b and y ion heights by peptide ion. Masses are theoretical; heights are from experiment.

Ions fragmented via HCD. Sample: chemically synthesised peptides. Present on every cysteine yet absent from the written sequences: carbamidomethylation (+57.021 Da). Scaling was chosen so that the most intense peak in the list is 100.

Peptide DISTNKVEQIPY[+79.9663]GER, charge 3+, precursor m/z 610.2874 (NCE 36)
pk 175.119 11 y1
pk 229.118 12 b2
pk 304.162 1 y2
pk 316.150 2 b3
pk 351.136 46 y5++
pk 361.183 4 y3
pk 407.678 2 y6++
pk 604.213 8 y4
pk 649.811 3 y10++
pk 659.336 8 b6
pk 701.265 100 y5
pk 706.832 2 y11++
pk 758.404 5 b7
pk 800.872 5 y13++
pk 814.349 13 y6
pk 887.447 6 b8
pk 1015.505 5 b9
pk 1071.451 11 y8
pk 1170.519 13 y9

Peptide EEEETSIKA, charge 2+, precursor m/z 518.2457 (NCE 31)
pk 218.150 100 y2
pk 259.092 38 b2
pk 331.234 21 y3
pk 418.266 40 y4
pk 519.314 52 y5
pk 648.356 45 y6
pk 777.399 45 y7

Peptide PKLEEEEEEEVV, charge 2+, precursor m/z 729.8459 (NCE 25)
pk 118.086 5 y1
pk 217.155 19 y2
pk 226.155 5 b2
pk 339.239 1 b3
pk 346.197 2 y3
pk 468.282 4 b4
pk 492.730 3 b8++
pk 557.251 12 b9++
pk 597.324 5 b5
pk 604.282 1 y5
pk 621.772 100 b10++
pk 671.306 46 b11++
pk 726.367 5 b6
pk 855.409 5 b7
pk 984.452 6 b8
pk 1113.495 8 b9
pk 1242.537 38 b10
pk 1341.606 5 b11

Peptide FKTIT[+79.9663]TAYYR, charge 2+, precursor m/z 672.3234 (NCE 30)
pk 175.119 19 y1
pk 276.171 100 b2
pk 338.182 7 y2
pk 377.218 29 b3
pk 490.302 11 b4
pk 501.246 13 y3
pk 572.283 24 y4
pk 598.789 21 y9++
pk 673.330 51 y5
pk 854.344 13 y6
pk 967.428 10 y7
pk 1068.476 62 y8

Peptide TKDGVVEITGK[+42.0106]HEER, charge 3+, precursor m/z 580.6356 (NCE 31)
pk 175.119 10 y1
pk 230.150 28 b2
pk 285.635 8 y4++
pk 304.162 16 y2
pk 345.177 14 b3
pk 365.193 4 b7++
pk 370.688 2 y5++
pk 399.199 11 y6++
pk 433.204 15 y3
pk 449.723 24 y7++
pk 501.267 9 b5
pk 506.265 18 y8++
pk 570.263 32 y4
pk 570.786 21 y9++
pk 600.335 6 b6
pk 620.320 54 y10++
pk 669.854 5 y11++
pk 698.365 32 y12++
pk 718.873 1 b13++
pk 729.378 14 b7
pk 740.369 10 y5
pk 755.878 100 y13++
pk 797.390 59 y6
pk 819.926 4 y14++
pk 842.462 6 b8
pk 898.438 81 y7
pk 1011.522 41 y8
pk 1140.564 47 y9
pk 1239.633 16 y10

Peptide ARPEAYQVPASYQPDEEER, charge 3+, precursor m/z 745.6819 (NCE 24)
pk 175.119 2 y1
pk 228.146 3 b2
pk 304.162 3 y2
pk 344.674 6 b6++
pk 387.667 19 y6++
pk 408.704 39 b7++
pk 433.204 2 y3
pk 451.696 3 y7++
pk 458.238 32 b8++
pk 506.764 6 b9++
pk 525.278 9 b5
pk 533.228 2 y8++
pk 542.283 3 b10++
pk 562.247 4 y4
pk 576.744 2 y9++
pk 585.799 5 b11++
pk 660.789 100 y11++
pk 667.330 3 b12++
pk 677.274 3 y5
pk 688.341 10 b6
pk 710.323 7 y12++
pk 731.360 10 b13++
pk 774.326 94 y6
pk 816.400 47 b7
pk 902.385 17 y7
pk 915.468 92 b8
pk 1065.448 10 y8
pk 1083.558 7 b10
pk 1152.480 9 y9
pk 1170.590 6 b11
pk 1223.517 6 y10
pk 1320.570 47 y11
pk 1333.654 4 b12
pk 1419.639 2 y12
pk 1461.712 5 b13

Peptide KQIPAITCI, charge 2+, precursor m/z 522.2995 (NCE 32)
pk 132.102 31 y1
pk 257.161 9 b2
pk 292.133 100 y2
pk 326.213 2 b6++
pk 370.245 87 b3
pk 376.737 7 b7++
pk 393.180 41 y3
pk 467.298 3 b4
pk 506.264 3 y4
pk 538.335 80 b5
pk 651.419 83 b6
pk 674.354 42 y6
pk 752.466 45 b7
pk 787.438 2 y7
pk 912.497 23 b8